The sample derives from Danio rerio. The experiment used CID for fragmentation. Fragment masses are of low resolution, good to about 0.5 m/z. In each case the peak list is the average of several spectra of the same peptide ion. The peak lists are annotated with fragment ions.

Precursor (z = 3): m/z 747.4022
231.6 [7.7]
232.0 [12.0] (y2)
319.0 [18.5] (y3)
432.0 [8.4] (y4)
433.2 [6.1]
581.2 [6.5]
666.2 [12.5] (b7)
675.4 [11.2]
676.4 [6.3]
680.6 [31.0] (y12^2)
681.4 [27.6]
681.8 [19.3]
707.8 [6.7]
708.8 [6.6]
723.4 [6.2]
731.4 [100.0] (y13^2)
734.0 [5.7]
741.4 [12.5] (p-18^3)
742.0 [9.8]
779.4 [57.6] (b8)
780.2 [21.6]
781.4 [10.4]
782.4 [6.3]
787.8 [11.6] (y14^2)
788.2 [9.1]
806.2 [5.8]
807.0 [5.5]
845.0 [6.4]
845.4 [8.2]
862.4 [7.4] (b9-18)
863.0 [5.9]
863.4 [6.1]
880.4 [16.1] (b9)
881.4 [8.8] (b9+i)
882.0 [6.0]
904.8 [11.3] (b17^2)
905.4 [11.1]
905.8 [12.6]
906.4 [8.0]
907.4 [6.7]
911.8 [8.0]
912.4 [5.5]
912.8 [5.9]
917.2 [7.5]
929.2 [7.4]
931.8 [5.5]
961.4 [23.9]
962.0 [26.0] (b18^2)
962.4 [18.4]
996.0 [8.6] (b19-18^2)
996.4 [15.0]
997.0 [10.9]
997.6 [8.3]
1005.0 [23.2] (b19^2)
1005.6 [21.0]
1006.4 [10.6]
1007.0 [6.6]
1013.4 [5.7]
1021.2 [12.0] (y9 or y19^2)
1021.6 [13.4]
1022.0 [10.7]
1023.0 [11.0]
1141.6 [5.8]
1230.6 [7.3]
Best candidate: VVPAADIITPNQFEAELLSGR (confidence 90%)
Mods: none
Formula: C100H162N26O32
Matched intensity: 45%
Bond coverage: 6 of 20